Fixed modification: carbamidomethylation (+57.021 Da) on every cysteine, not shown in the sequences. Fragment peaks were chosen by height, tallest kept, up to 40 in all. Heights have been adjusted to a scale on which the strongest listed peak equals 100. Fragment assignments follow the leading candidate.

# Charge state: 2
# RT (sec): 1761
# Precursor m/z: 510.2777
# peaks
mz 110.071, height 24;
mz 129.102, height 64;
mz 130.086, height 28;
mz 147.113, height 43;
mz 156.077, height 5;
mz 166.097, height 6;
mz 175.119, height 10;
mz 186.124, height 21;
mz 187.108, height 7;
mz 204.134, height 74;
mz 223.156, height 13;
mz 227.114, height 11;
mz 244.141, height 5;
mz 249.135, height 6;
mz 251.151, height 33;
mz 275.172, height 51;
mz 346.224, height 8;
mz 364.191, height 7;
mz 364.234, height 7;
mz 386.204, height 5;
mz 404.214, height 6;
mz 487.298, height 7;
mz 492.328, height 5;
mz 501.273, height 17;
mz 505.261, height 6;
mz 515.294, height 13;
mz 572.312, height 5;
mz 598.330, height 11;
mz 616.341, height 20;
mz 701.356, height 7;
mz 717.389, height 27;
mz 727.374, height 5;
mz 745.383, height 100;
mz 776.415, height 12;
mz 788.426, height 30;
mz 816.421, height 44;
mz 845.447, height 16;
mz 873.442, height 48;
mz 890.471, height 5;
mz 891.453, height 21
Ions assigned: y(1)-H2O at 129.102, y(1)-NH3 at 130.086, y(1) at 147.113, y(2)-H2O at 186.124, y(2)-NH3 at 187.108, y(2) at 204.134, b(2)-NH3 at 227.114, b(2) at 244.141, y(3) at 275.172, b(7)-H2O(2+) at 364.191, y(4)-H2O at 386.204, y(4) at 404.214, a(5) at 487.298, parent-H2O(2+) at 501.273, y(5) at 505.261, b(5) at 515.294, b(6)-H2O at 598.330, b(6) at 616.341, a(7) at 717.389, b(7)-H2O at 727.374, b(7) at 745.383, y(8) at 776.415, a(8) at 788.426, b(8) at 816.421, a(9) at 845.447, b(9) at 873.442
Putative peptide: SRGTLTEAGK - 99%
Modified residues: none | Calculated monoisotopic mass: 1018.5407 Da | Precursor error: +0.1 ppm | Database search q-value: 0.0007 | Observed mass: 1018.541 Da

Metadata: Protein cleavage by trypsin. Recorded with HCD fragmentation (instrument: Orbitrap Exploris 480).